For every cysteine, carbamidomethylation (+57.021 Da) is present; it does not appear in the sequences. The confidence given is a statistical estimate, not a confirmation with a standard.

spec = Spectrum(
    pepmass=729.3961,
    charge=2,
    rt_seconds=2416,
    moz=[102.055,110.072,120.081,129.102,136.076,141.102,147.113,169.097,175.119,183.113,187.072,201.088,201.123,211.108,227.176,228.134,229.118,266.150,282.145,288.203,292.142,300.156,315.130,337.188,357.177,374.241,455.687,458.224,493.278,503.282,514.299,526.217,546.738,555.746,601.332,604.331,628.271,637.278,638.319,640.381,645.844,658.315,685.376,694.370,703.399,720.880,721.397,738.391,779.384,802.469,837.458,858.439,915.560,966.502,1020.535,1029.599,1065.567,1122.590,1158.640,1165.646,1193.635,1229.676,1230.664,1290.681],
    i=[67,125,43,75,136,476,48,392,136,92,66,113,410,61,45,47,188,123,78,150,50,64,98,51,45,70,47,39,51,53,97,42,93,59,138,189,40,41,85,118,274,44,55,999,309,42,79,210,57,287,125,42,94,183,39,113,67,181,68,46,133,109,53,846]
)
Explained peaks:
- y1, 147.113
- y4, 374.241
- y5, 503.282
- y6, 604.331
- y7, 703.399
- y8, 802.469
- y9, 915.560
- y10, 1029.599
- y11, 1158.640
- y12, 1229.676
- b2, 229.118
- b3, 300.156
- y1-H2O, 129.102
- b2-H2O, 211.108
- b3-H2O, 282.145
- b5-NH3, 526.217
- b6-H2O, 638.319
- a1, 102.055
- a2, 201.123
- prec-NH3++, 720.880
- int GAV, 228.134
- int AEN, 315.130
- int ENL, 357.177
Call: EVAENLVVTEGAVK
Probability correct: 99%
Modifications: none; Molecular formula: C63H108N16O23; Calculated monoisotopic mass: 1456.7773 Da; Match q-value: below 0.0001

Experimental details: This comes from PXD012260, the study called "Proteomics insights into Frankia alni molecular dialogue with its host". The biological material was derived from Frankia alni ACN14a. Digestion: trypsin. The mass spectrometer was Q Exactive.